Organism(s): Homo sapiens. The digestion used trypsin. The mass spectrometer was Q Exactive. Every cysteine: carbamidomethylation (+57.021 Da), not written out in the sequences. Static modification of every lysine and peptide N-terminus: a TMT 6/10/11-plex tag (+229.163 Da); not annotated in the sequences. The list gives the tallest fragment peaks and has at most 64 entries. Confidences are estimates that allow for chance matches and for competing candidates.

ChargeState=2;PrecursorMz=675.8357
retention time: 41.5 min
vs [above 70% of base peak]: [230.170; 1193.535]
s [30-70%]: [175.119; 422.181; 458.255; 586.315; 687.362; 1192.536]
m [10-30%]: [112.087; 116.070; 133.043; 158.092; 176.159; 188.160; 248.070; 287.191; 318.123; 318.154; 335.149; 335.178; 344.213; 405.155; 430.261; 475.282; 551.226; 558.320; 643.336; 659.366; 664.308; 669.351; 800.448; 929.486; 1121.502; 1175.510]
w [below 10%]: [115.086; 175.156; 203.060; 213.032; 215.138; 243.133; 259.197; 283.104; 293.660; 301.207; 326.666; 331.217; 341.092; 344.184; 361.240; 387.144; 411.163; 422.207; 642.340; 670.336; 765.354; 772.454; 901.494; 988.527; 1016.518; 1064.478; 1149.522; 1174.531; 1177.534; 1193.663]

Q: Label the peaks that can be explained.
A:
mz,ion
230.170,cleaved tag
175.119,y1
687.362,b5
586.315,b4
422.181,y3
458.255,b3
800.448,b6
558.320,a4
929.486,b7
318.123,y2-NH3
158.092,y1-NH3
669.351,b5-H2O
659.366,a5
248.070,SC internal
133.043,C(cam) immonium
430.261,a3
405.155,y3-NH3
664.308,y5
344.213,b2
112.087,R-NH3 immonium
335.149,y2
287.191,b1
551.226,y4
765.354,y6
259.197,a1
901.494,a7
215.138,TL internal
772.454,a6
344.184,TLE internal
1016.518,b8
1064.478,y9
988.527,a8
670.336,b5-NH3
243.133,LE internal

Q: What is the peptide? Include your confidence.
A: GGNQTLESCR (99%)

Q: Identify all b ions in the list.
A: b1, b2, b3, b4, b5, b6, b7 and b8.

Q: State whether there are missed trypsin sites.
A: It has none.